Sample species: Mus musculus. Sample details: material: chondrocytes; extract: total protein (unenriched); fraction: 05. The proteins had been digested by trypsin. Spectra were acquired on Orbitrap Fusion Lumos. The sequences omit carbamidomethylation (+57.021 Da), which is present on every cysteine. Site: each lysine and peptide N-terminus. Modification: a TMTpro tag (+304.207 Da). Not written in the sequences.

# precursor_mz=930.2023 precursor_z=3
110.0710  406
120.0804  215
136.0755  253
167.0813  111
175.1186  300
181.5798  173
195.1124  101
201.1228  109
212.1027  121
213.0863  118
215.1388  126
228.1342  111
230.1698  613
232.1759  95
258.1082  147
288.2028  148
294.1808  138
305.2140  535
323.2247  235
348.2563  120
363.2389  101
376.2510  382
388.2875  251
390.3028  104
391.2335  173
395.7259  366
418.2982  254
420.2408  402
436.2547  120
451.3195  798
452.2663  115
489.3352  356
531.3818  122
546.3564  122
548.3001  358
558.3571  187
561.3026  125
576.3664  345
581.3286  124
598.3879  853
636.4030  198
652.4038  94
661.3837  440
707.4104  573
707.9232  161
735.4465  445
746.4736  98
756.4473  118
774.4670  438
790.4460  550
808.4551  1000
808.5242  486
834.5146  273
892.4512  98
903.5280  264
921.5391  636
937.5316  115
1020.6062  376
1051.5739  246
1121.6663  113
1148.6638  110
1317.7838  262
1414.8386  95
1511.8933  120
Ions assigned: H immonium = 110.0710, F immonium = 120.0804, int. PP = 195.1124, int. LS = 201.1228, int. TL = 215.1388, int. VQ = 228.1342, int. QE = 258.1082, int. PPV = 294.1808, whole tag = 305.2140, a1 = 348.2563, b1 = 376.2510, int. PPPV = 391.2335, y1 = 451.3195, b2 = 489.3352, b3-H2O = 558.3571, b3 = 576.3664, int. PPVSTV = 581.3286, y2 = 598.3879, b4 = 707.4104, y10^2 = 707.9232, y3 = 735.4465, y11^2 = 756.4473, b5-H2O = 790.4460, b5 = 808.4551, y4 = 834.5146, b6-H2O = 903.5280, b6 = 921.5391, b7 = 1020.6062, y7 = 1121.6663, b8 = 1148.6638, y9 = 1317.7838, y10 = 1414.8386, y11 = 1511.8933
Hits:
1. ALSMTLVQEPPPVSTVVHFK, probability 99%
PTMs: only the fixed ones | Chemical formula: C116[13C]14H212N26[15N]4O34S | Calculated mass: 2787.5854 Da | Precursor mass error: -0.1 ppm | Cleavages seen: 16 of 19 | Protein's organism: Mus musculus | Precursor neutral mass: 2787.585 Da | Stretches of unproven order: P12-V13, S14-V16